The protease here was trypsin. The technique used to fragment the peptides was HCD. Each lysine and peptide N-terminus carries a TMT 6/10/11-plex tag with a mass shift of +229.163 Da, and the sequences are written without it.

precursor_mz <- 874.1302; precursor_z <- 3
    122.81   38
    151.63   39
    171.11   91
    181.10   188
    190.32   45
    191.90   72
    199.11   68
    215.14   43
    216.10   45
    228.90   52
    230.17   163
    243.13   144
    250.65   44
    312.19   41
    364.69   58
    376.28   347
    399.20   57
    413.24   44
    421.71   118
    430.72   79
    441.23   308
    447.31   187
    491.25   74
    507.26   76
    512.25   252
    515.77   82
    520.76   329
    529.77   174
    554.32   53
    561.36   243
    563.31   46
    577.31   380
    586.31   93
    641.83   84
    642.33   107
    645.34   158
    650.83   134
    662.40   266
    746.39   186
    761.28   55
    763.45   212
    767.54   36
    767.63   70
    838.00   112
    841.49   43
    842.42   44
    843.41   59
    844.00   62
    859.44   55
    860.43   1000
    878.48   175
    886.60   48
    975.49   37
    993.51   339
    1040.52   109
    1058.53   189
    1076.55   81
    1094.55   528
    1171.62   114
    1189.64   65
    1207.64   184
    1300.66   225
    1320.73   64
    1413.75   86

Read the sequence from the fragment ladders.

The precursor sits at m/z 874.1302 with charge 3+, so the neutral mass is 2619.369 Da.

y ladder, read from the C-terminal end, beginning with water plus a proton (19.018):
y1 376.28: +357.26 = K(+229.16)
y2 447.31: +71.03 = A
y3 561.36: +114.05 = N
y4 662.40: +101.04 = T
y5 763.45: +101.05 = T
y6 878.48: +115.03 = D
y7 993.51: +115.03 = D
y8 1094.55: +101.04 = T
y9 1207.64: +113.09 = L/I
y10 1320.73: +113.09 = L/I
What is left from the last y ion to MH+: 1299.65 = an open gap

b ladder as read from the N-terminus, with a proton (1.007) as the base:
b ion 645.34: +644.33 = an open gap
b ion 746.39: +101.05 = T
b ion 860.43: +114.04 = N
b ion 1058.53: +198.10 = a gap that may be P + T (this step gives no order)
b ion 1171.62: +113.09 = L/I
b ion 1300.66: +129.04 = E
b ion 1413.75: +113.09 = L/I

Sequence with mass gaps: <644.33>TN<198.10>LELLTDDTTNAK. Each L may be isoleucine.

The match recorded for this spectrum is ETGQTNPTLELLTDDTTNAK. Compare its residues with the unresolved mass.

- (+229.16)-ETGQ: calculated 644.333, observed 644.33
- PT: calculated 198.100, observed 198.10
Total: 2619.365 Da calculated, 2619.369 Da from the precursor.

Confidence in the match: 99%
Identified fragments:
- 171.11: int(PT-CO)
- 181.10: int(PT-H2O)
- 199.11: int(PT)
- 215.14: int(TL)
- 216.10: int(TN)
- 230.17: cleaved tag
- 243.13: int(LE)
- 312.19: int(PTL)
- 376.28: y1
- 441.23: int(PTLE)
- 447.31: y2
- 554.32: int(PTLEL)
- 561.36: y3
- 645.34: b4
- 662.40: y4
- 746.39: b5
- 763.45: y5
- 842.42: b6-H2O
- 843.41: b6-NH3
- 860.43: b6
- 878.48: y6
- 975.49: y7-H2O
- 993.51: y7
- 1040.52: b8-H2O
- 1058.53: b8
- 1076.55: y8-H2O
- 1094.55: y8
- 1171.62: b9
- 1189.64: y9-H2O
- 1207.64: y9
- 1300.66: b10
- 1320.73: y10
- 1413.75: b11